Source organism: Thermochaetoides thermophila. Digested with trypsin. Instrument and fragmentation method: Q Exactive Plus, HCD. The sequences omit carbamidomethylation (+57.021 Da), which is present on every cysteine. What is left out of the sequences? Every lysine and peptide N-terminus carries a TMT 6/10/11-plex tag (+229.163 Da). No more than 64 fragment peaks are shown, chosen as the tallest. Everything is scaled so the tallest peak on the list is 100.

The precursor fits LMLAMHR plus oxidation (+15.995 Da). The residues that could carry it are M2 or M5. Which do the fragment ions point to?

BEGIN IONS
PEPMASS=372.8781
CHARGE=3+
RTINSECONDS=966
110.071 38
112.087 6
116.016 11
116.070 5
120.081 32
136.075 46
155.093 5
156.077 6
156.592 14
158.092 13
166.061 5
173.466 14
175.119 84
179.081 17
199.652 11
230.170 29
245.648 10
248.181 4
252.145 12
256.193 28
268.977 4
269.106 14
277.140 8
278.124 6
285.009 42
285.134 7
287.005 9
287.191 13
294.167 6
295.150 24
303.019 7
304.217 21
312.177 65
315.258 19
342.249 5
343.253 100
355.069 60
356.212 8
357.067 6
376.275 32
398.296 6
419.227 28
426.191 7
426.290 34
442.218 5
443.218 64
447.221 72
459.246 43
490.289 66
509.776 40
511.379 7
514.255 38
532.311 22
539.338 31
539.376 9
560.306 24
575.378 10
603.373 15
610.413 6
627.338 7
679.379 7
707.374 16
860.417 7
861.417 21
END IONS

The evidence from y3 at 443.218, b2 at 490.289 and y4 at 514.255 fits M2 and not M5. Assigned site M2: LM[Oxidation]LAMHR.

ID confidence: 0.99
Ion assignments: immonium H (110.071) | immonium R-NH3 (112.087) | y2^2 (156.592) | y1-NH3 (158.092) | y1 (175.119) | whole tag (230.170) | y2-H2O (294.167) | y2-NH3 (295.150) | y2 (312.177) | a1 (315.258) | b1 (343.253) | y3-NH3 (426.191) | b2-CH4SO (426.290) | y3 (443.218) | b2 (490.289) | y4 (514.255) | b3-CH4SO (539.376) | a3 (575.378) | b3 (603.373) | b4-CH4SO (610.413) | y5 (627.338)